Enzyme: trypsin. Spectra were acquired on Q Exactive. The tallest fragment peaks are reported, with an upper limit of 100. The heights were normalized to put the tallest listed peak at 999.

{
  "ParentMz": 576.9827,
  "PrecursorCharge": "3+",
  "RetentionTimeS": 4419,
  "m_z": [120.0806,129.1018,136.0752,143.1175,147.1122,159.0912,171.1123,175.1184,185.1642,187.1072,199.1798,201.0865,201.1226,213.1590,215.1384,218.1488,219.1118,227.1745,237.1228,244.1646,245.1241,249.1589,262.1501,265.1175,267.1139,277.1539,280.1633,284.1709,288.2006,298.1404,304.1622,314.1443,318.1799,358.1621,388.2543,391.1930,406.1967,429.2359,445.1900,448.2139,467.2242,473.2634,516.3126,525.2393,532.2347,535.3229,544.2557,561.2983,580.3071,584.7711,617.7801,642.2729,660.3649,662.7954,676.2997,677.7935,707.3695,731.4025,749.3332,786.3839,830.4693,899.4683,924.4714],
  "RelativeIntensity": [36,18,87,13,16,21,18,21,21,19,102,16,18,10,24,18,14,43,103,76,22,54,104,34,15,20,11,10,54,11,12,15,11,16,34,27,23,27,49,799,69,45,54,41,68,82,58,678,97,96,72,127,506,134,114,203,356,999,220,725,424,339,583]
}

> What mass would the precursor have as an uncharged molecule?
The expression (m/z − 1.00728) × 3 evaluates to 1727.926 Da.

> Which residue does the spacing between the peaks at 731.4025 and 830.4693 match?
A residue mass of 99.0684, that of valine (V), matches the observed gap of 99.0668.

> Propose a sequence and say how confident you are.
LLDSLEDIVAVLGESR
Confidence in the match: very strong

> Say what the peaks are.
y1 at 175.1184, y2 at 262.1501, y3 at 391.1930, y4 at 448.2139, y5 at 561.2983, y6 at 660.3649, y7 at 731.4025, y8 at 830.4693, b2 at 227.1745, b4 at 429.2359, b7 at 786.3839, b8 at 899.4683, y2-17 at 245.1241, a2 at 199.1798, internal VA-28 at 143.1175, internal VA at 171.1123, internal IV-28 at 185.1642, internal SL at 201.1226, internal IV at 213.1590, internal LED at 358.1621, internal DSLE at 445.1900

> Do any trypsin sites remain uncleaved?
None present.

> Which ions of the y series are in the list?
y1, y2, y3, y4, y5, y6, y7 and y8.

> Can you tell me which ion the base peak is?
The signal at m/z 731.4025 corresponds to y7, namely the last 7 residues (AVLGESR), charge 1+.